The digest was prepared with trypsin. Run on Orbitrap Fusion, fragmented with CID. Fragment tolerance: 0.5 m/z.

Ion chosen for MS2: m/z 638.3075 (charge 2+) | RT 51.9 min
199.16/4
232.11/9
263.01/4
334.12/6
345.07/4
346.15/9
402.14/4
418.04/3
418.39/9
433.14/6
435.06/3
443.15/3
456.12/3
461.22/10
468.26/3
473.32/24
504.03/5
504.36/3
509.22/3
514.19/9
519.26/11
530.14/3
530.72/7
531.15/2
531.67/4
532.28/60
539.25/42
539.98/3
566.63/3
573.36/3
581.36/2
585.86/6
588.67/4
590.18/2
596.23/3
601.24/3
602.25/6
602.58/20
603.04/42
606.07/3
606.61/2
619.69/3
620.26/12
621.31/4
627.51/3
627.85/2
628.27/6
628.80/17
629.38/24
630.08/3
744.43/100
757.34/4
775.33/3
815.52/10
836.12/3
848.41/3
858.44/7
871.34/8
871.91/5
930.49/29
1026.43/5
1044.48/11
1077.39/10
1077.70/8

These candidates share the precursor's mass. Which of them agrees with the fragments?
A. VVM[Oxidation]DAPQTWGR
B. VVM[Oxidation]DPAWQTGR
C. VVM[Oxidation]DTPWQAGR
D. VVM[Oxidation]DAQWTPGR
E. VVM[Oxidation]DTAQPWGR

VVM[Oxidation]DAPQTWGR (A). Compare the matched b and y ions: 17 for A, 11 for B, 10 for C, 12 for D and 12 for E.

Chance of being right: 99%
Explained peaks: [(232.11, "y2 +GR"), (418.39, "y3 +W"), (519.26, "y4 +T"), (744.43, "y6 +PQ"), (815.52, "y7 +A"), (930.49, "y8 +D"), (1077.39, "y9 +M[Oxidation]"), (539.25, "y9^2+"), (199.16, "b2 +VV"), (346.15, "b3 +M[Oxidation]"), (461.22, "b4 +D"), (532.28, "b5 +A"), (757.34, "b7 +PQ"), (858.44, "b8 +T"), (1044.48, "b9 +W"), (443.15, "b4-H2O"), (514.19, "b5-H2O"), (1026.43, "b9-H2O")]